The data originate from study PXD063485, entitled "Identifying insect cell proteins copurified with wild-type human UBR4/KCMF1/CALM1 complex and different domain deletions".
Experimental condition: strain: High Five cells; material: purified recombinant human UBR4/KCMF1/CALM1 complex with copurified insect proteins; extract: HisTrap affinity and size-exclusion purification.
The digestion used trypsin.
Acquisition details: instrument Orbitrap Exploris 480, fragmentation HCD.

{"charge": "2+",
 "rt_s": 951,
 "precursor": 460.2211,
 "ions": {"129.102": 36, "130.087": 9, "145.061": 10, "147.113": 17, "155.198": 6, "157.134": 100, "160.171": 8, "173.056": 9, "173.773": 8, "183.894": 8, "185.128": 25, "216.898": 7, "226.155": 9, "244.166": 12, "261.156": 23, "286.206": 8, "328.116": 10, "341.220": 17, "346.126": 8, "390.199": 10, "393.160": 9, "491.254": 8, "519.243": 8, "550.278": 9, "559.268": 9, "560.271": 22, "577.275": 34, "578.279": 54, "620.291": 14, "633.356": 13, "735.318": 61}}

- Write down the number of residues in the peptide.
  The peptide is 8 residues long.

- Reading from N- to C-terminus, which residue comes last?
  Lysine (K)

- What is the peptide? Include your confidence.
  #1 ALDTEENK | almost certain, 99%

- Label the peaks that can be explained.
  129.102  y1-H2O+
130.087  y1-NH3+
147.113  y1+
157.134  a2+
185.128  b2+
261.156  y2+
328.116  int. DTE-H2O
346.126  int. DTE
390.199  y3+
519.243  y4+
620.291  y5+
735.318  y6+

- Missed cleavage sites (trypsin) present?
  No missed cleavages.

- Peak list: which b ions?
  b2.

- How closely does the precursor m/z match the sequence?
  Since the calculated m/z is 460.2220, the error works out to -1.9 ppm.

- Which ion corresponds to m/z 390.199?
  The annotation at m/z 390.199 is y3+, which stands for the last 3 residues (ENK), charge 1+.